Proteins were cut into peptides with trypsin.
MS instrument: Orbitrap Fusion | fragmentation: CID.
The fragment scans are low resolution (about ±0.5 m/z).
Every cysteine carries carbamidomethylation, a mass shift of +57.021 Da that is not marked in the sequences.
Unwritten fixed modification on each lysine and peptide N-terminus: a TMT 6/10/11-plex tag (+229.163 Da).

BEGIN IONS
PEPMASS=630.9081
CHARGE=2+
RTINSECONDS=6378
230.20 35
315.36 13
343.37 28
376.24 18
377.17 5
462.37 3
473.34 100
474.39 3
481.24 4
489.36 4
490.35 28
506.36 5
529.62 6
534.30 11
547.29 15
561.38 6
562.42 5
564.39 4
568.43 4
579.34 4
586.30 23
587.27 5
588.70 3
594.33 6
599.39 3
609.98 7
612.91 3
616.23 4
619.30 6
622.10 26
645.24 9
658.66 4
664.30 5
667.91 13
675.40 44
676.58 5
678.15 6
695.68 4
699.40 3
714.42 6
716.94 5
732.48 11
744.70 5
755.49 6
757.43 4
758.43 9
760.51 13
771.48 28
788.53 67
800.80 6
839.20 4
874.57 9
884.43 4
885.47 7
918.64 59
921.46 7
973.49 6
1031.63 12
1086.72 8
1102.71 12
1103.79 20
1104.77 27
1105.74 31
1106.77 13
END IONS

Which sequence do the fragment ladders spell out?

The neutral mass is 1259.802 Da for the 2+ precursor at m/z 630.9081.

Starting from water plus a proton (19.018), the y series reads from the C-terminus:
y1 376.24: +357.22 = K(+229.16)
y2 473.34: +97.10 = P
y3 586.30: +112.96 = L/I
y4 714.42: +128.12 = Q
y5 771.48: +57.06 = G
y6 918.64: +147.16 = F
Subtracting the last y ion from MH+: 342.17 = L/I with the terminal +229.16

b series, N-terminal end first, starting from the mass of a proton (1.007):
b1 343.37: +342.36 = L/I with the terminal +229.16
b2 490.35: +146.98 = F
b3 547.29: +56.94 = G
b4 675.40: +128.11 = Q
b5 788.53: +113.13 = L/I
b6 885.47: +96.94 = P
Step from the last b ion to MH+ less water: 357.33 = K(+229.16)

The matched peptide is LFGQLPK, calculated mass 1259.801 Da. The masses do not tell L from I, so that choice is not read from the ladders.

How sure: confident, 99%
Explained peaks:
a1+ 315.36
b1+ 343.37
y1+ 376.24
y1+ 13C 377.17
a2+ 462.37
y2+ 473.34
y2+ 13C 474.39
b2+ 490.35
b3+ 547.29
y3-H2O+ 568.43
y3+ 586.30
y3+ 13C 587.27
parent-H2O++ 622.10
b4+ 675.40
b4+ 13C 676.58
y4+ 714.42
a5+ 760.51
y5+ 771.48
b5+ 788.53
b6+ 885.47
y6+ 918.64